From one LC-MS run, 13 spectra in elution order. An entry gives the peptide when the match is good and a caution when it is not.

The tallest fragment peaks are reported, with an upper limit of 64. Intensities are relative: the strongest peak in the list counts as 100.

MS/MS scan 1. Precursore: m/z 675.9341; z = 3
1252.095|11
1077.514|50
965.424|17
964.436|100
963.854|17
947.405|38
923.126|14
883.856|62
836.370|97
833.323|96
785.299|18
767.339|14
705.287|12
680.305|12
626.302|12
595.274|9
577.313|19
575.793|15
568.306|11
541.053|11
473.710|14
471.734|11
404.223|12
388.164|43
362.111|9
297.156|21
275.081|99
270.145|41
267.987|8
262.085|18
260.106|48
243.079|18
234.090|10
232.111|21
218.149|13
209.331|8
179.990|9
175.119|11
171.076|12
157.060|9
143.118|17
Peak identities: 218.149 -> y2 +AK, 680.305 -> y6, 767.339 -> y7 +S, 833.323 -> y14++, 883.856 -> y15++ +T, 963.854 -> y16++ +C(+57.02), 260.106 -> b2 +VC(+57.02), 232.111 -> a2
Match: VC(+57.02)TPC(+57.02)H(+57.02)ESC(+57.02)ASC(+57.02)STNAK, probability 0.25 or VC(+57.02)TPC(+57.02)HE(+57.02)SC(+57.02)ASC(+57.02)STNAK, probability 0.10
Precursor neutral mass: 2024.780 Da

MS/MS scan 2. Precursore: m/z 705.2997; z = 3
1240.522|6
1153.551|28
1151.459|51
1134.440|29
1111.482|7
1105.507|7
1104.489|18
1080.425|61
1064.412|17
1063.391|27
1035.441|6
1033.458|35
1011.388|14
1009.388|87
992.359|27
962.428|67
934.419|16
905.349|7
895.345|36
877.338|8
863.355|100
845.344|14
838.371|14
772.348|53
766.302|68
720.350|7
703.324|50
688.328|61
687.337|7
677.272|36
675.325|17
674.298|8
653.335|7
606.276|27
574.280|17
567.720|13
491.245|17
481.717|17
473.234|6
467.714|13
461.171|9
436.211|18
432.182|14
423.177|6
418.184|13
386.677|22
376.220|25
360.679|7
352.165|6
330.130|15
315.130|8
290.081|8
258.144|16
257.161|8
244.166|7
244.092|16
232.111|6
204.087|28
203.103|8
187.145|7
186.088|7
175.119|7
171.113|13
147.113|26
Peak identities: 147.113 -> y1 +K, 376.220 -> y3 +TQ, 491.245 -> y4 +D, 606.276 -> y5 +D, 766.302 -> y6 +C(+57.02), 895.345 -> y7 +E, 1009.388 -> y8 +N, 1080.425 -> y9 +A, 1151.459 -> y10 +A, 473.234 -> b5, 574.280 -> b6 +T, 703.324 -> b7 +E, 352.165 -> b7++, 863.355 -> b8 +C(+57.02), 432.182 -> b8++, 962.428 -> b9 +V, 481.717 -> b9++, 1033.458 -> b10 +A, 1104.489 -> b11 +A, 674.298 -> b13++ +NE, 257.161 -> y2-H2O, 258.144 -> y2-NH3, 877.338 -> y7-H2O, 992.359 -> y8-NH3, 1063.391 -> y9-NH3, 1134.440 -> y10-NH3, 567.720 -> y10-NH3++, 845.344 -> b8-H2O, 423.177 -> b8-H2O++, 675.325 -> a7, 171.113 -> int(VA), 186.088 -> int(AN), 203.103 -> int(TT), 244.092 -> int(NE), 290.081 -> int(EC(+57.02)), 315.130 -> int(ANE)
Match: KADGTTEC(+57.02)VAANEC(+57.02)DDTQK selected as M+1, probability 0.99
Chemical formula: C81H133N25O37S2 | Monoisotopic mass: 2111.8736 Da | Cleavages seen: 13 of 18 | Species: Giardia intestinalis | Precursor neutral mass: 2112.877 Da (M+1 peak)

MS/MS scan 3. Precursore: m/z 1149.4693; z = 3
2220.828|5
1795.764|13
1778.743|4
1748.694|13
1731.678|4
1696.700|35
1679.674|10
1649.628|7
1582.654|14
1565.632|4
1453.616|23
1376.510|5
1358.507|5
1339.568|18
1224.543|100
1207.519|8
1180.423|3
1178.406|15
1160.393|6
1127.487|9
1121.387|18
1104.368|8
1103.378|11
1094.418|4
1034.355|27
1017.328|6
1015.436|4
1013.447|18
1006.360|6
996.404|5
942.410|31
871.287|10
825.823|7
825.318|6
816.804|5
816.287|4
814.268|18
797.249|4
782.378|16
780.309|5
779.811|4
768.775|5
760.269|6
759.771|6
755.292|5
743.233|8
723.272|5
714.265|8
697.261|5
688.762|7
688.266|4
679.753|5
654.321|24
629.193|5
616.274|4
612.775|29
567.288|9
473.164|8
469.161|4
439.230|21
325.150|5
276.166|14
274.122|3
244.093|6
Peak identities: 276.166 -> y2 +TR, 439.230 -> y3 +Y, 567.288 -> y4 +Q, 654.321 -> y5 +S, 782.378 -> y6 +Q, 942.410 -> y7 +C(+57.02), 1013.447 -> y8 +A, 1127.487 -> y9 +N, 1224.543 -> y10 +P, 612.775 -> y10++, 1339.568 -> y11 +D, 1453.616 -> y12 +N, 1582.654 -> y13 +E, 1696.700 -> y14 +N, 1795.764 -> y15 +V, 469.161 -> b4, 629.193 -> b5 +C(+57.02), 743.233 -> b6 +N, 814.268 -> b7 +A, 871.287 -> b8 +G, 1034.355 -> b9 +Y, 1121.387 -> b10 +S, 1178.406 -> b11 +G, 1376.510 -> b13 +PT, 688.762 -> b13++, 768.775 -> b14++ +C(+57.02), 1649.628 -> b15 +L, 825.318 -> b15++, 1748.694 -> b16 +V, 1207.519 -> y10-NH3, 1565.632 -> y13-NH3, 1679.674 -> y14-NH3, 1778.743 -> y15-NH3, 797.249 -> b7-NH3, 1017.328 -> b9-NH3, 1103.378 -> b10-H2O, 1104.368 -> b10-NH3, 1160.393 -> b11-H2O, 1358.507 -> b13-H2O, 679.753 -> b13-H2O++, 759.771 -> b14-H2O++, 816.804 -> b15-NH3++, 1731.678 -> b16-NH3, 1006.360 -> a9, 244.093 -> int(NE), 274.122 -> int(C(+57.02)L), 473.164 -> int(NEND), 760.269 -> b14-H2O++ iso1, 825.823 -> b15++ iso1
Match: NGC(+57.02)HC(+57.02)NAGYSGPTC(+57.02)LVNENDPNAC(+57.02)QSQYTR selected as M+2, probability 0.99
Chemical formula: C136H206N46O52S4 | Monoisotopic mass: 3443.3772 Da | Cleavages seen: 24 of 29 | Species: Giardia intestinalis | Precursor neutral mass: 3445.386 Da (M+2 peak)

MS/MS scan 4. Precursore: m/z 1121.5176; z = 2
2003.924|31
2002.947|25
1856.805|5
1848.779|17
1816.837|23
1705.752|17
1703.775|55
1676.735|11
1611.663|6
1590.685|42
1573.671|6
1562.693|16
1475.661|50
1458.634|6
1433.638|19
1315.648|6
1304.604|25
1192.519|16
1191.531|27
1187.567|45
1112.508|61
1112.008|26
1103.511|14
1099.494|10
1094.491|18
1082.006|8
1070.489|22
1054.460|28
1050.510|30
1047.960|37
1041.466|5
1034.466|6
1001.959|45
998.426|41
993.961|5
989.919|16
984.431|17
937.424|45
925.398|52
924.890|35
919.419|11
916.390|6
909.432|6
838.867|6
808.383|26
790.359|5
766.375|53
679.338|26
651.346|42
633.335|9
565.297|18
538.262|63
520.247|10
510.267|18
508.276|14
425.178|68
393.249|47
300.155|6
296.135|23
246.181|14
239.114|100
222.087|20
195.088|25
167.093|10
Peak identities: 246.181 -> y2 +VK, 393.249 -> y3 +F, 508.276 -> y4 +D, 565.297 -> y5 +G, 679.338 -> y6 +N, 808.383 -> y7 +E, 937.424 -> y8 +E, 1050.510 -> y9 +I, 1187.567 -> y10 +H, 1475.661 -> y12 +C(+57.02)Q, 1590.685 -> y13 +D, 1703.775 -> y14 +L, 1816.837 -> y15 +I, 1001.959 -> y17++ +GE, 1070.489 -> y18++ +H, 239.114 -> b2 +TH, 296.135 -> b3 +G, 425.178 -> b4 +E, 538.262 -> b5 +I, 651.346 -> b6 +L, 766.375 -> b7 +D, 1054.460 -> b9 +C(+57.02)Q, 1191.531 -> b10 +H, 1304.604 -> b11 +I, 1433.638 -> b12 +E, 1562.693 -> b13 +E, 1676.735 -> b14 +N, 838.867 -> b14++, 1848.779 -> b16 +GD, 924.890 -> b16++, 998.426 -> b17++ +F, 1047.960 -> b18++ +V, 919.419 -> y8-H2O, 1458.634 -> y12-NH3, 1573.671 -> y13-NH3, 520.247 -> b5-H2O, 633.335 -> b6-H2O, 916.390 -> b16-NH3++, 989.919 -> b17-NH3++, 510.267 -> a5, 1112.008 -> precursor-H2O++, 1112.508 -> precursor-NH3++, 167.093 -> int(HG-CO), 195.088 -> int(HG), 300.155 -> int(GEI), 925.398 -> b16++ iso1
Match: THGEILDC(+57.02)QHIEENGDFVK selected as M+1, probability 0.99
Chemical formula: C95H145N27O34S | Monoisotopic mass: 2240.0168 Da | Cleavages seen: 17 of 18 | Precursor neutral mass: 2241.021 Da (M+1 peak)

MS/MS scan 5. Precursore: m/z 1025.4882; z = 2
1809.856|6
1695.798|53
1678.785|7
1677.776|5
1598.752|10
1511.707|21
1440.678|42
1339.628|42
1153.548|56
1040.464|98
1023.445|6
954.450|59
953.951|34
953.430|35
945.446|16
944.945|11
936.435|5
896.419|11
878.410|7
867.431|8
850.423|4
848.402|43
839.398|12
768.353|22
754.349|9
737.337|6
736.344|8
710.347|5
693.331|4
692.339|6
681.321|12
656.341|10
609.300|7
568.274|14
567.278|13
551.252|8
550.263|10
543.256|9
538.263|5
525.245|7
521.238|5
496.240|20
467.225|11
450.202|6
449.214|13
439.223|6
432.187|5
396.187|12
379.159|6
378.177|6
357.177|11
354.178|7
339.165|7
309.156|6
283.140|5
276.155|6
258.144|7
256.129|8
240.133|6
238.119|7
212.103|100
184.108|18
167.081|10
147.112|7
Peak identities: 147.112 -> y1 +K, 276.155 -> y2 +E, 439.223 -> y3 +Y, 496.240 -> y4 +G, 567.278 -> y5 +A, 681.321 -> y6 +N, 768.353 -> y7 +S, 953.430 -> y9 +GQ, 1040.464 -> y10 +S, 1339.628 -> y12 +WI, 1440.678 -> y13 +T, 1511.707 -> y14 +A, 1598.752 -> y15 +S, 1695.798 -> y16 +P, 848.402 -> y16++, 1809.856 -> y17 +N, 953.951 -> y18++ +P, 240.133 -> b3 +AAP, 354.178 -> b4 +N, 538.263 -> b6 +PS, 609.300 -> b7 +A, 710.347 -> b8 +T, 896.419 -> b9 +W, 258.144 -> y2-H2O, 1023.445 -> y10-NH3, 568.274 -> y11-H2O++, 1677.776 -> y16-H2O, 1678.785 -> y16-NH3, 839.398 -> y16-H2O++, 944.945 -> y18-H2O++, 945.446 -> y18-NH3++, 521.238 -> b6-NH3, 692.339 -> b8-H2O, 878.410 -> b9-H2O, 184.108 -> int(PN-CO), 212.103 -> int(PN), 238.119 -> int(PSA-H2O), 256.129 -> int(PSA), 283.140 -> int(APN), 309.156 -> int(PNP), 357.177 -> int(PSAT), 396.187 -> int(PNPS), 467.225 -> int(PNPSA), 543.256 -> int(PSATW), 656.341 -> int(PSATWI), 954.450 -> y18++ iso1
Match: AAPNPSATWISGQSNAGYEK selected as M+1, probability 0.99
Chemical formula: C89H133N25O31 | Monoisotopic mass: 2047.9599 Da | Cleavages seen: 17 of 19 | Species: Giardia intestinalis | Precursor neutral mass: 2048.962 Da (M+1 peak)

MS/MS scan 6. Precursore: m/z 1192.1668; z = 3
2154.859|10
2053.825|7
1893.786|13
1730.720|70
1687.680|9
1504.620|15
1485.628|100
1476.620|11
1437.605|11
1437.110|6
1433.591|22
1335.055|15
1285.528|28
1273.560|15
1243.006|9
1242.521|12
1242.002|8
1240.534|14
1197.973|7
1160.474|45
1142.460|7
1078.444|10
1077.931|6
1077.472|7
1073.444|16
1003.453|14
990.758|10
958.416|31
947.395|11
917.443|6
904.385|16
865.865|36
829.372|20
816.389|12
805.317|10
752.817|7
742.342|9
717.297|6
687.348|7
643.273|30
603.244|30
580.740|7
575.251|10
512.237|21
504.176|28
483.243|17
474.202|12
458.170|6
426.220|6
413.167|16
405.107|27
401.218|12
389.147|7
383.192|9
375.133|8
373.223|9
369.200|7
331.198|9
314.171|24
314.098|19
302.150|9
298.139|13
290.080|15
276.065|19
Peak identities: 369.200 -> y3 +HGR, 426.220 -> y4 +G, 483.243 -> y5 +G, 643.273 -> y6 +C(+57.02), 742.342 -> y7 +V, 829.372 -> y8 +S, 958.416 -> y9 +E, 1073.444 -> y10 +D, 1160.474 -> y11 +S, 580.740 -> y11++, 1273.560 -> y12 +I, 1433.591 -> y13 +C(+57.02), 717.297 -> y13++, 1504.620 -> y14 +A, 752.817 -> y14++, 1730.720 -> y16 +PE, 865.865 -> y16++, 1893.786 -> y17 +Y, 947.395 -> y17++, 2053.825 -> y18 +C(+57.02), 2154.859 -> y19 +T, 1077.931 -> y19++, 1142.460 -> y20++ +E, 1242.002 -> y22++ +AQ, 1285.528 -> y23++ +S, 1335.055 -> y24++ +V, 1437.110 -> y26++ +GF, 1485.628 -> y27++ +P, 1687.680 -> y30++ +DC(+57.02)E, 314.171 -> b3 +VVD, 474.202 -> b4 +C(+57.02), 603.244 -> b5 +E, 904.385 -> b8 +PGF, 1003.453 -> b9 +V, 1197.973 -> y21-NH3++, 1476.620 -> y27-H2O++, 575.251 -> a5, 276.065 -> int(DC(+57.02)), 290.080 -> int(C(+57.02)E), 298.139 -> int(PEA), 302.150 -> int(PGF), 375.133 -> int(VDC(+57.02)), 401.218 -> int(PGFV), 405.107 -> int(DC(+57.02)E), 458.170 -> int(PEAC(+57.02)), 504.176 -> int(VDC(+57.02)E), 1437.605 -> y26++ iso1
Match: VVDC(+57.02)EPGFVSAQETC(+57.02)YPEAC(+57.02)ISDESVC(+57.02)GGHGR selected as M+2, probability 0.99
Chemical formula: C146H222N42O55S4 | Monoisotopic mass: 3571.4749 Da | Cleavages seen: 25 of 31 | Species: Giardia intestinalis | Precursor neutral mass: 3573.479 Da (M+2 peak)

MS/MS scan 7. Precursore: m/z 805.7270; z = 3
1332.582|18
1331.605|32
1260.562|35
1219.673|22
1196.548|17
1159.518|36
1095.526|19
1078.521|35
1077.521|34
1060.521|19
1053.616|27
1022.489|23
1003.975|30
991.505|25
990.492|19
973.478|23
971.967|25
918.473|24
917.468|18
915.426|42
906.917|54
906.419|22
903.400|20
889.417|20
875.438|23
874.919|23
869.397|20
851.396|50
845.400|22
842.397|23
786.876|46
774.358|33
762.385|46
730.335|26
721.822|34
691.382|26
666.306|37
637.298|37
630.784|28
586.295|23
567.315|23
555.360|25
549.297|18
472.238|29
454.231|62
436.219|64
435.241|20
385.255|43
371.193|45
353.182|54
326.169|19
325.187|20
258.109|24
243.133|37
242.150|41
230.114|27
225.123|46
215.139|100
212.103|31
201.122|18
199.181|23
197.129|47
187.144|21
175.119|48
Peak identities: 175.119 -> y1 +R, 435.241 -> y3 +LM(+15.99), 637.298 -> y5 +SD, 774.358 -> y6 +H, 845.400 -> y7 +A, 1159.518 -> y10 +GEQ, 1260.562 -> y11 +T, 630.784 -> y11++, 1331.605 -> y12 +A, 666.306 -> y12++, 730.335 -> y13++ +Q, 786.876 -> y14++ +L, 851.396 -> y15++ +E, 915.426 -> y16++ +Q, 971.967 -> y17++ +L, 1022.489 -> y18++ +T, 243.133 -> b2 +EL, 371.193 -> b3 +Q, 472.238 -> b4 +T, 1095.526 -> y10-CH4SO, 721.822 -> y13-NH3++, 842.397 -> y15-H2O++, 906.419 -> y16-H2O++, 906.917 -> y16-NH3++, 990.492 -> y18-CH4SO++, 1077.521 -> y19-H2O++, 225.123 -> b2-H2O, 353.182 -> b3-H2O, 454.231 -> b4-H2O, 567.315 -> b5-H2O, 215.139 -> a2, 212.103 -> int(QT-H2O), 230.114 -> int(QT), 242.150 -> int(LQ), 258.109 -> int(QE)
Match: ELQTLQELQATGEQAHSDLM(+15.99)R selected as M+1, probability 0.99
Chemical formula: C99H164N30O38S | Monoisotopic mass: 2413.1544 Da | Cleavages seen: 15 of 20 | Species: Giardia intestinalis | Precursor neutral mass: 2414.159 Da (M+1 peak)

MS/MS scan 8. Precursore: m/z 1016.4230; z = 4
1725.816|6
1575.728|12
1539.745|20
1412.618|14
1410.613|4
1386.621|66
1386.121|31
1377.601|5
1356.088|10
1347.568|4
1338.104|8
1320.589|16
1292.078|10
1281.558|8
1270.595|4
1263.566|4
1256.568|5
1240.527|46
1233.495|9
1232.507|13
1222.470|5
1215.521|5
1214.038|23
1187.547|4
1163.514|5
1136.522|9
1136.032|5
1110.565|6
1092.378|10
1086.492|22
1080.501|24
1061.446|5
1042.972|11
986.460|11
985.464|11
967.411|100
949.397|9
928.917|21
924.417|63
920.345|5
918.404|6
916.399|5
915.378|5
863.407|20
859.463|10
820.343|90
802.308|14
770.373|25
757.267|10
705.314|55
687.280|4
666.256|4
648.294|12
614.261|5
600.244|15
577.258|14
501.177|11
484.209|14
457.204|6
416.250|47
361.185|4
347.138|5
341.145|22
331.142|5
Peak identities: 361.185 -> y3 +ADR, 577.258 -> y5 +SE, 648.294 -> y6 +A, 705.314 -> y7 +G, 820.343 -> y8 +N(+0.98), 967.411 -> y9 +F, 484.209 -> y9++, 1080.501 -> y10 +I, 1240.527 -> y11 +C(+57.02), 1410.613 -> y13 +GI, 1163.514 -> y21++, 1214.038 -> y22++ +T, 1263.566 -> y23++ +V, 1292.078 -> y24++ +G, 1320.589 -> y25++ +G, 1356.088 -> y26++ +A, 347.138 -> b3 +C(+57.02)VS, 757.267 -> b6 +SYC(+57.02), 920.345 -> b7 +Y, 1092.378 -> b9 +GD, 1061.446 -> b19++, 1233.495 -> b22++ +PC(+57.02)S, 949.397 -> y9-H2O, 331.142 -> int(GIC(+57.02))
Match: C(+57.02)VSSYC(+57.02)YGDEEAGGVTTERPC(+57.02)SGQGIC(+57.02)IFN(+0.98)GASEADR selected as M+2, probability 0.90
Chemical formula: C164H250N48O65S4 | Monoisotopic mass: 4059.6615 Da | Cleavages seen: 21 of 36 | Species: Giardia intestinalis | Precursor neutral mass: 4061.663 Da (M+2 peak)

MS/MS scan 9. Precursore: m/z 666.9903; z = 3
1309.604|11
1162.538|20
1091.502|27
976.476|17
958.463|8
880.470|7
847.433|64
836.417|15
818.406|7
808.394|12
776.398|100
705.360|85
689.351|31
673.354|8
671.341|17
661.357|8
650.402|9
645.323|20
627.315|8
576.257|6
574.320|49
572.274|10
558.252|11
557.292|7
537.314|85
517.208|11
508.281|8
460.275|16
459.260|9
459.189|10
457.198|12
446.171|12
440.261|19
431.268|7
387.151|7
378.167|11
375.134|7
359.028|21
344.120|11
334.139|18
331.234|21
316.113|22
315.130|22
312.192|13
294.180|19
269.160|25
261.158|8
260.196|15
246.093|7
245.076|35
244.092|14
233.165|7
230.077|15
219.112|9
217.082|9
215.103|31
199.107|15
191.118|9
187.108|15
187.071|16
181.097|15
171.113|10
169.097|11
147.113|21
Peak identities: 147.113 -> y1 +K, 260.196 -> y2 +L, 331.234 -> y3 +A, 460.275 -> y4 +E, 574.320 -> y5 +N, 705.360 -> y6 +M, 776.398 -> y7 +A, 847.433 -> y8 +A, 976.476 -> y9 +E, 1091.502 -> y10 +D, 1162.538 -> y11 +A, 1309.604 -> y12 +F, 215.103 -> b2 +VD, 378.167 -> b3 +Y, 689.351 -> b6 +PTL, 836.417 -> b7 +F, 557.292 -> y5-NH3, 958.463 -> y9-H2O, 558.252 -> b5-H2O, 671.341 -> b6-H2O, 818.406 -> b7-H2O, 187.108 -> a2, 661.357 -> a6, 171.113 -> int(PT-CO), 181.097 -> int(PT-H2O), 187.071 -> int(AD), 191.118 -> int(FA-CO), 199.107 -> int(PT), 217.082 -> int(DE-CO), 219.112 -> int(FA), 233.165 -> int(LF-CO), 244.092 -> int(NE), 245.076 -> int(DE), 246.093 -> int(MN), 261.158 -> int(LF), 294.180 -> int(PTL-H2O), 312.192 -> int(PTL), 315.130 -> int(NEA), 316.113 -> int(ADE), 334.139 -> int(FAD), 375.134 -> int(MNE), 387.151 -> int(ADEA), 446.171 -> int(AMNE), 459.260 -> int(PTLF), 645.323 -> int(PTLFAD)
Match: VDYPTLFADEAAMNEALK selected as M+1, probability 0.99
Chemical formula: C89H136N20O30S | Monoisotopic mass: 1996.9452 Da | Cleavages seen: 14 of 17 | Species: Giardia intestinalis | Precursor neutral mass: 1997.949 Da (M+1 peak)

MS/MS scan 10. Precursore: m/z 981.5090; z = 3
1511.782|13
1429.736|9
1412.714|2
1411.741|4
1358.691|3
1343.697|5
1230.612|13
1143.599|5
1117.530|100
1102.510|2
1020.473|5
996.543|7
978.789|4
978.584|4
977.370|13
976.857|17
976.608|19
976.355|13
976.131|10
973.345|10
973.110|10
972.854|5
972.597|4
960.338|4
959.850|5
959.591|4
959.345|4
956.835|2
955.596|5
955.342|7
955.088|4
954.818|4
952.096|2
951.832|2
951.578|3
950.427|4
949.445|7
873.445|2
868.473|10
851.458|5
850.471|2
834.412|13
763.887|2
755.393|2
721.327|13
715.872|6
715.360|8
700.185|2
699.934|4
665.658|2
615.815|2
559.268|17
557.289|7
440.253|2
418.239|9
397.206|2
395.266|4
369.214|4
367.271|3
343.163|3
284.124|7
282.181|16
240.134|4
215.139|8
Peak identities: 418.239 -> y4, 721.327 -> y7 +GMD, 834.412 -> y8 +I, 949.445 -> y9 +D, 1020.473 -> y10 +A, 1117.530 -> y11 +P, 559.268 -> y11++, 615.815 -> y12++ +L, 1343.697 -> y13 +L, 1511.782 -> y15 +PA, 215.139 -> b2 +TL, 557.289 -> b5 +LND, 755.393 -> b7 +PT, 868.473 -> b8 +I, 996.543 -> b9 +Q, 1143.599 -> b10 +F, 1358.691 -> b12 +SQ, 1429.736 -> b13 +A, 850.471 -> b8-H2O, 851.458 -> b8-NH3, 1412.714 -> b13-NH3, 240.134 -> int(APA), 282.181 -> int(PAL), 284.124 -> int(PAD), 343.163 -> int(LND), 395.266 -> int(PALL), 397.206 -> int(LPAD), 440.253 -> int(PTIQ)
Match: TLLNDPTIQFSQAPALLPADIGMDAATR selected as M+2, probability 0.99
Chemical formula: C129H210N34O42S | Monoisotopic mass: 2939.5063 Da | Cleavages seen: 16 of 27 | Precursor neutral mass: 2941.505 Da (M+2 peak)

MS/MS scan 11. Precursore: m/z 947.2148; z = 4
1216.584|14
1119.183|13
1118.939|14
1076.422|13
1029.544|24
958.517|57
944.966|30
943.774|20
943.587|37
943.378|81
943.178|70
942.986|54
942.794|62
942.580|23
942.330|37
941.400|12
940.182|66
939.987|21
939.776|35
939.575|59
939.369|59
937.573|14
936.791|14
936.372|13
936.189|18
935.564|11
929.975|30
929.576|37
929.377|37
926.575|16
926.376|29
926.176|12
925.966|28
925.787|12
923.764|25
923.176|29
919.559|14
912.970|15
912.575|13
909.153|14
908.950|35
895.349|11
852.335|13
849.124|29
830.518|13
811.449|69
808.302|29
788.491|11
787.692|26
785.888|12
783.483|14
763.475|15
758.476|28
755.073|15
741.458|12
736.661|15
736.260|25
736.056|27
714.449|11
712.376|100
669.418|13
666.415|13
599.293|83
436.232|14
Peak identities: 436.232 -> y3 +NFR, 599.293 -> y4 +Y, 811.449 -> y6 +VL, 958.517 -> y7 +F, 1029.544 -> y8 +A, 712.376 -> b7, 1216.584 -> b11
Match: GAIDQNLEEFVINDADGKPVGAVGDNDAFVLYNFR selected as M+3, probability 0.60
Precursor neutral mass: 3784.830 Da (M+3 peak)

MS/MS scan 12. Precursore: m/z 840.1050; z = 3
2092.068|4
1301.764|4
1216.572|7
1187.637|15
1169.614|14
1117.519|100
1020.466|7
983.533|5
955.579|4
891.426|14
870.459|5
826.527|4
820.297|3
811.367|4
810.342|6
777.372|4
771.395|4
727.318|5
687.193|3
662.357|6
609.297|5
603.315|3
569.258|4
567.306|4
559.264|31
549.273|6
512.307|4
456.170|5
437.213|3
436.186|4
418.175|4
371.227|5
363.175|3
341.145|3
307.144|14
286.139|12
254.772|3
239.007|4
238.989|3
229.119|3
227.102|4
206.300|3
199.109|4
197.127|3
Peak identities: 307.144 -> y2 +C(+57.02)K, 436.186 -> y3 +E, 549.273 -> y4 +L, 662.357 -> y5 +L, 777.372 -> y6 +D, 891.426 -> y7 +N, 1020.466 -> y8 +E, 1117.519 -> y9 +P, 559.264 -> y9++, 1216.572 -> y10 +V, 286.139 -> b3 +LGD, 512.307 -> b5 +LL, 870.459 -> b9, 983.533 -> b10 +I, 1187.637 -> b12 +FG, 418.175 -> y3-H2O, 437.213 -> y7-H2O++, 1169.614 -> b12-H2O, 197.127 -> int(VP), 199.109 -> int(PE-CO), 227.102 -> int(PE), 229.119 -> int(DL), 341.145 -> int(PEN), 456.170 -> int(PEND), 569.258 -> int(PENDL)
Match: LGDLLSVGDIFGIVPENDLLEC(+57.02)K selected as M+2, probability 0.99
Chemical formula: C112H182N26O37S | Monoisotopic mass: 2515.2880 Da | Cleavages seen: 14 of 22 | Species: Giardia intestinalis | Precursor neutral mass: 2517.293 Da (M+2 peak)

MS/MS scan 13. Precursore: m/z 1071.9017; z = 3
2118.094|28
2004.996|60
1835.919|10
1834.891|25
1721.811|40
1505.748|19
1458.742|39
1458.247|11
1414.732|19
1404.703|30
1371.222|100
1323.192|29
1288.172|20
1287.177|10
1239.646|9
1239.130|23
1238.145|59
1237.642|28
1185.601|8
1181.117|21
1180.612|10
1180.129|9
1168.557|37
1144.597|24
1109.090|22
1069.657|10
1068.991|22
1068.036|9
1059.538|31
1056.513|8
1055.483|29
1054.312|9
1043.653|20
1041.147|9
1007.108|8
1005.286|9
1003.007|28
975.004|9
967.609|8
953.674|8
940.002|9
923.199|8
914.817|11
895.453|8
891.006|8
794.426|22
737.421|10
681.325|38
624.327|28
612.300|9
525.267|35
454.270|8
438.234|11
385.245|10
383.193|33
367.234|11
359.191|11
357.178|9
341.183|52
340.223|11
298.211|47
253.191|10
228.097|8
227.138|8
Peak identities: 438.234 -> y4, 681.325 -> y7 +GGE, 895.453 -> y9 +TL, 1055.483 -> y10 +C(+57.02), 1168.557 -> y11 +I, 1404.703 -> y13 +HV, 1505.748 -> y14 +T, 1721.811 -> y16 +SE, 1834.891 -> y17 +I, 2004.996 -> y19 +GL, 1003.007 -> y19++, 2118.094 -> y20 +I, 1059.538 -> y20++, 1109.090 -> y21++ +V, 1144.597 -> y22++ +A, 1180.129 -> y23++ +A, 1237.642 -> y24++ +D, 1287.177 -> y25++ +V, 1371.222 -> y27++ +PA, 1414.732 -> y28++ +S, 1458.247 -> y29++ +S, 298.211 -> b3 +ALL, 385.245 -> b4 +S, 367.234 -> b4-H2O, 454.270 -> b5-H2O, 357.178 -> int(AVDA), 383.193 -> int(PAVD), 525.267 -> int(PAVDAA), 1238.145 -> y24++ iso1, 1458.742 -> y29++ iso1
Match: ALLSSPAVDAAVIGLISETHVIC(+57.02)TLGGEYGAK selected as M+1, probability 0.99
Chemical formula: C142H234N36O46S | Monoisotopic mass: 3211.6799 Da | Cleavages seen: 19 of 31 | Species: Giardia intestinalis | Precursor neutral mass: 3212.683 Da (M+1 peak)

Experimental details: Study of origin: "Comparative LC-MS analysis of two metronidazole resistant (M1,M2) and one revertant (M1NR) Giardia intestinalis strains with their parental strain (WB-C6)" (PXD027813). Sampled organism(s): Giardia lamblia ATCC 50803. Sample conditions: material: trophozoite cells; medium: TYI-S-33; strain: WB-C6; genotype: parental, metronidazole sensitive. The protease here was trypsin. MS instrument: Q Exactive Plus | fragmentation: HCD.